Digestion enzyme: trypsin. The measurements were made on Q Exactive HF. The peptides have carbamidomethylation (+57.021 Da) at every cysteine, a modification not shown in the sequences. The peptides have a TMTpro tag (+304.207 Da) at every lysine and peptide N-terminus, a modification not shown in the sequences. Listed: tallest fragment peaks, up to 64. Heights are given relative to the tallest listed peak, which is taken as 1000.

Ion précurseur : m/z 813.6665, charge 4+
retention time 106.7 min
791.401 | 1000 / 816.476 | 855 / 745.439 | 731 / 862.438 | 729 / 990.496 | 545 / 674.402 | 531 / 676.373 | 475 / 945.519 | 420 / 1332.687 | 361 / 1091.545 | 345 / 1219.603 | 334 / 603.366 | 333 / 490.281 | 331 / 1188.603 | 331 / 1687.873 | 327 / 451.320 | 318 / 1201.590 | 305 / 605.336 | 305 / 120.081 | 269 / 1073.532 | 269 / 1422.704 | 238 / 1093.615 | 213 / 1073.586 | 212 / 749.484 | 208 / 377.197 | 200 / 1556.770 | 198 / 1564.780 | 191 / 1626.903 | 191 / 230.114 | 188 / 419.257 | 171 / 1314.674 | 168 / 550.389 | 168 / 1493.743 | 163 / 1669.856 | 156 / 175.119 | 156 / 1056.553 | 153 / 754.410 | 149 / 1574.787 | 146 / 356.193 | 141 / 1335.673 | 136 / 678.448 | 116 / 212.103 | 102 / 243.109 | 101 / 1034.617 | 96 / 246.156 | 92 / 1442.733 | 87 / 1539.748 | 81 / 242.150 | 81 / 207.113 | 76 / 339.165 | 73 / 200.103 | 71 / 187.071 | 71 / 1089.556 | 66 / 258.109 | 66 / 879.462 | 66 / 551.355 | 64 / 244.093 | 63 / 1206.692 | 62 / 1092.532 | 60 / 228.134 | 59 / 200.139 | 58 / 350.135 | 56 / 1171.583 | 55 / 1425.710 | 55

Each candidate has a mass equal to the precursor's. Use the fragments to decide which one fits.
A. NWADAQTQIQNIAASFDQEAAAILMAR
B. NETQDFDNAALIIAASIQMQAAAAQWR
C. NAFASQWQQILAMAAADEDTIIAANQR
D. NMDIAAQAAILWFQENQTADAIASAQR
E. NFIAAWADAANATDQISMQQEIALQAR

Final answer: A, NWADAQTQIQNIAASFDQEAAAILMAR. Matched b and y ions: 26 for A, 2 for B, 2 for C, 2 for D and 3 for E.

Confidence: 0.99
Annotation:
175.119 y1
246.156 y2
377.197 y3
490.281 y4
603.366 y5
674.402 y6
745.439 y7
816.476 y8
945.519 y9
1073.586 y10
1188.603 y11
1335.673 y12
1422.704 y13
1493.743 y14
1564.780 y15
419.257 b1
605.336 b2
676.373 b3
791.401 b4
862.438 b5
990.496 b6
1091.545 b7
1219.603 b8
1332.687 b9
1574.787 b11
1687.873 b12
1056.553 y10-NH3
1171.583 y11-NH3
1073.532 b7-H2O
1201.590 b8-H2O
1314.674 b9-H2O
1442.733 b10-H2O
1556.770 b11-H2O
1669.856 b12-H2O
187.071 int AD
200.103 int AQ
200.139 int NI-CO
212.103 int QT-H2O
228.134 int NI
230.114 int QT
242.150 int QI
243.109 int QN
244.093 int DQ
258.109 int QE
350.135 int SFD
356.193 int IQN
120.081 imm. F